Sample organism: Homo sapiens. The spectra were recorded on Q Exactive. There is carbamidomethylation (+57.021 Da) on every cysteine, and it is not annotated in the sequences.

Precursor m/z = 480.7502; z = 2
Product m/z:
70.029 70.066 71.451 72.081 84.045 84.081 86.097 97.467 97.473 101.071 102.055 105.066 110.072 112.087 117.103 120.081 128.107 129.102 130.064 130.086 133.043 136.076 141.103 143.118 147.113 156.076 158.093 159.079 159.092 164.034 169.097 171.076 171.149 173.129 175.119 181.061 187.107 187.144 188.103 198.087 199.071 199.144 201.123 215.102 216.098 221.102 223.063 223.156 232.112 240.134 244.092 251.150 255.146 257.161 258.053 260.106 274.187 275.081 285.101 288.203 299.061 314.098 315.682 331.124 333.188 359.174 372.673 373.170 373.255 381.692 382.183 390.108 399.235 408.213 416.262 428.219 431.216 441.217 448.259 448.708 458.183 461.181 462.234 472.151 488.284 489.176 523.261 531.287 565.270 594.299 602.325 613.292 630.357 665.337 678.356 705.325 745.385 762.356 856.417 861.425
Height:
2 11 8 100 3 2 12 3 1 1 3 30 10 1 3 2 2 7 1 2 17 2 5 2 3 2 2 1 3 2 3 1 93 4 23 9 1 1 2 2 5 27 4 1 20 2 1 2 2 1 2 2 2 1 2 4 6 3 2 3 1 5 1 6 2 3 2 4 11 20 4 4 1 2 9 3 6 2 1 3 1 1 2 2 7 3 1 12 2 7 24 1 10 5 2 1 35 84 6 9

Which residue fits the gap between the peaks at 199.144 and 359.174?
The match is cysteine (C) with carbamidomethylation: gap 160.030, residue mass 160.031.

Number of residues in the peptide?
Residues: 8.

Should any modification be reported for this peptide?
No modification to report.

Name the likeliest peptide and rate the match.
VVCNDVVR (confident, 99%)

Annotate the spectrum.
72.081: imm. V, 112.087: imm. R-NH3, 133.043: imm. C(cam), 158.093: y1-NH3, 171.149: a2, 175.119: y1, 187.107: internal DV-CO, 199.144: b2, 215.102: internal DV, 232.112: internal VC-CO, 257.161: y2-NH3, 260.106: internal VC, 274.187: y2, 275.081: internal CN, 359.174: b3, 372.673: y6-H2O++, 373.170: y6-NH3++, 373.255: y3, 390.108: internal CND, 428.219: internal NDVV, 431.216: y7++, 488.284: y4, 489.176: internal VCND, 602.325: y5, 762.356: y6, 861.425: y7

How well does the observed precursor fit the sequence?
Theory gives m/z 480.7502; the error is then 0.0 ppm.

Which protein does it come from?
Sorting nexin-25 (SNX25, Q9H3E2), residues 58 to 65.

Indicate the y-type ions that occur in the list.
y1, y2, y3, y4, y5, y6 and y7.

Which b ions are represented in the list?
b2 and b3.